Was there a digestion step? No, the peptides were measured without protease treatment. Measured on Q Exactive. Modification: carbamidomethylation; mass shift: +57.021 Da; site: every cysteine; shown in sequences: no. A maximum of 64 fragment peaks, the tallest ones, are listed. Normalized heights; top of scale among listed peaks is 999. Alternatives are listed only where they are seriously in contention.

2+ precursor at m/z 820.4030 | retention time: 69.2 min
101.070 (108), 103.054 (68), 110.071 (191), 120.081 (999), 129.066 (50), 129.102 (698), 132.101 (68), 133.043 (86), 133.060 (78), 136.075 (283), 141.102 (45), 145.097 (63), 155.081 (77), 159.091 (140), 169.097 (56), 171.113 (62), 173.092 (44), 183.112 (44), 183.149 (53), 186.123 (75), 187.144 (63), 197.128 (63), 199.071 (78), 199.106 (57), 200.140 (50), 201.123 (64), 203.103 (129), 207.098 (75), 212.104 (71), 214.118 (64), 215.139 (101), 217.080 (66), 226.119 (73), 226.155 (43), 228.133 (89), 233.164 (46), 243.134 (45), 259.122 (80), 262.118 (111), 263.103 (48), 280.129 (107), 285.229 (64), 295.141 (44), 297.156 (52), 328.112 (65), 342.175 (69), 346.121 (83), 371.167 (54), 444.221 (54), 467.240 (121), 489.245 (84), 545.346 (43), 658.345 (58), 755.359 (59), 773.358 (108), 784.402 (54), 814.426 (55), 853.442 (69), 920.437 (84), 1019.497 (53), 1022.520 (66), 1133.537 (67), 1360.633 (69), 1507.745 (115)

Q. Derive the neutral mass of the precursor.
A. 1638.791 Da, from (m/z − 1.00728) × 2.

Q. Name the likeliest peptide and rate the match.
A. (ac)-SSEEGKLFVGGLNFN
Certainty: almost certain, 99%

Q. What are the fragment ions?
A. y1 +N at 133.060; y2 +F at 280.129; b2 +(ac)-SS at 217.080; b3 +E at 346.121; b7 at 773.358; b8 +F at 920.437; b9 +V at 1019.497; b11 +GG at 1133.537; b14 +LNF at 1507.745; y2-H2O at 262.118; y2-NH3 at 263.103; y4-H2O at 489.245; b2-H2O at 199.071; b3-H2O at 328.112; b7-H2O at 755.359; int(VGG) at 214.118; int(GGL) at 228.133; int(GGLN) at 342.175; immonium F at 120.081

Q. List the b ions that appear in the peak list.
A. b2, b3, b7, b8, b9, b11 and b14.

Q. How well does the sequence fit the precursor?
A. Calculation gives m/z 820.4018, hence an error of +1.5 ppm.

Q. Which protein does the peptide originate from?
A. RNA-binding protein 3 (Rbm3, O89086), residues 2 to 16.

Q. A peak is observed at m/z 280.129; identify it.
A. m/z 280.129 is assigned as y2, that is, the last 2 residues (FN), charge 1+.